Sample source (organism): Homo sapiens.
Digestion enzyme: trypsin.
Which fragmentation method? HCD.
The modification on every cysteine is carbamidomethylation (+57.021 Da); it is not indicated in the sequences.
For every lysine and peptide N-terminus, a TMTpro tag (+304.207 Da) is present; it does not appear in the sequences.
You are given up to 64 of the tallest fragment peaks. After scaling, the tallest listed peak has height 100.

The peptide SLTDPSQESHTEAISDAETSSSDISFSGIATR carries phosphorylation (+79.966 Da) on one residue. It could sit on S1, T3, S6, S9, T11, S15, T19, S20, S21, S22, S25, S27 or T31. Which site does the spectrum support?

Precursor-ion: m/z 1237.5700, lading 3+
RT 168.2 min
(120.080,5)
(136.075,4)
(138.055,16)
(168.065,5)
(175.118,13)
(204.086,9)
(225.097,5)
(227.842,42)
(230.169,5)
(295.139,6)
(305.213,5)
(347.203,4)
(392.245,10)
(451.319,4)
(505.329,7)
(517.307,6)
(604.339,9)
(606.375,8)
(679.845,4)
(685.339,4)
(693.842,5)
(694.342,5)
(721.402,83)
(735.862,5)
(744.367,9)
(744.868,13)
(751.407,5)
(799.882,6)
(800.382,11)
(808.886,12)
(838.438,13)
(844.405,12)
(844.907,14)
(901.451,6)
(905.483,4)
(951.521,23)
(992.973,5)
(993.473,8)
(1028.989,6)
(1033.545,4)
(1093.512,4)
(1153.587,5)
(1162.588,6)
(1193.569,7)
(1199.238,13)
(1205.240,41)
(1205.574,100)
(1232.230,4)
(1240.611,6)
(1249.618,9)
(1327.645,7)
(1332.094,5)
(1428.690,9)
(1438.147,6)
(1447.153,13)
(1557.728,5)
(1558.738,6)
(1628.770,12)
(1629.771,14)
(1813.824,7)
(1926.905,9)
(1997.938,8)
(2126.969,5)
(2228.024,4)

SLTDPSQESHTEAIS[+79.9663]DAETSSSDISFSGIATR, with S15 as the site. The fragment evidence, b11++ at 744.367, b12++ at 808.886 and b13++ at 844.405, agrees with S15 but not with T11. The assignment to S15 agrees with y14 at 1428.690, y15 at 1557.728 and y16 at 1628.770, while the assignment to T19 does not. Evidence: y13 at 1327.645, y14 at 1428.690 and y16 at 1628.770. Fits S15. Does not fit S20.

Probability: 0.99
Peak annotations: 120.08 -> immonium F, 175.12 -> y1, 225.10 -> internal SH, 305.21 -> whole tag, 347.20 -> y3, 392.25 -> b1, 505.33 -> b2, 517.31 -> y5, 604.34 -> y6, 606.38 -> b3, 693.84 -> b10++, 694.34 -> b10++ 13C, 721.40 -> b4, 744.37 -> b11++, 744.87 -> b11++ 13C, 751.41 -> y7, 799.88 -> b12-H2O++, 800.38 -> b12-H2O++ 13C, 808.89 -> b12++, 838.44 -> y8, 844.41 -> b13++, 844.91 -> b13++ 13C, 905.48 -> b6, 951.52 -> y9, 992.97 -> b16-H3PO4++, 993.47 -> b16-H3PO4++ 13C, 1033.55 -> b7, 1153.59 -> y11, 1162.59 -> b8, 1240.61 -> y12, 1249.62 -> b9, 1327.65 -> y13, 1428.69 -> y14, 1557.73 -> y15, 1558.74 -> y15 13C, 1628.77 -> y16, 1629.77 -> y16 13C